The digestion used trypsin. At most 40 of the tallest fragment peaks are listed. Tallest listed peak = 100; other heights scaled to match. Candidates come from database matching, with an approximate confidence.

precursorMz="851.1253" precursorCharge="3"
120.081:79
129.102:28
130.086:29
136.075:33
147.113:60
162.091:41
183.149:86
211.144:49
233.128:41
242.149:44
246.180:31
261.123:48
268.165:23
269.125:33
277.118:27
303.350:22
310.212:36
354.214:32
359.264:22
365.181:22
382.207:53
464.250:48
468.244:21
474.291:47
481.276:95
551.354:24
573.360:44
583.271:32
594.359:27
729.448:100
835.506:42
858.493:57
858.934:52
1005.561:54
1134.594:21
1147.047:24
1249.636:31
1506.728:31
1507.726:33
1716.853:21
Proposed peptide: GNPLVIQLPIGAEEN[+0.9840]FEGVVDLVK
How sure: 0.95
Competing matches: none close
Modified residues: deamidation on N15 | Formula: C116H187N27O37 | Precursor mass error: -1.6 ppm | Backbone bonds with an ion: 15 of 23 | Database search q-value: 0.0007 | Measured neutral mass: 2550.354 Da | Residues the ladder does not order: G1-P3, Q7-L8, P9-I10, G11-E13, E14-N15, G18-V19
Fragment assignments: F immonium 120.081, y(1)-H2O 129.102, y(1)-NH3 130.086, y(1) 147.113, int. PL-CO 183.149, int. PL 211.144, int. IQ 242.149, y(2) 246.180, int. PIG 268.165, b(3) 269.125, int. FE 277.118, int. PLV 310.212, a(4) 354.214, y(3) 359.264, b(4)-NH3 365.181, b(4) 382.207, b(5)-NH3 464.250, int. PIGAE 468.244, y(4) 474.291, b(5) 481.276, int. PLVIQ 551.354, y(5) 573.360, b(6) 594.359, y(7) 729.448, b(8) 835.506, y(8) 858.493, y(16)^2 858.934, y(9) 1005.561, y(11) 1249.636, y(14) 1506.728, y(14) iso1 1507.726, y(16) 1716.853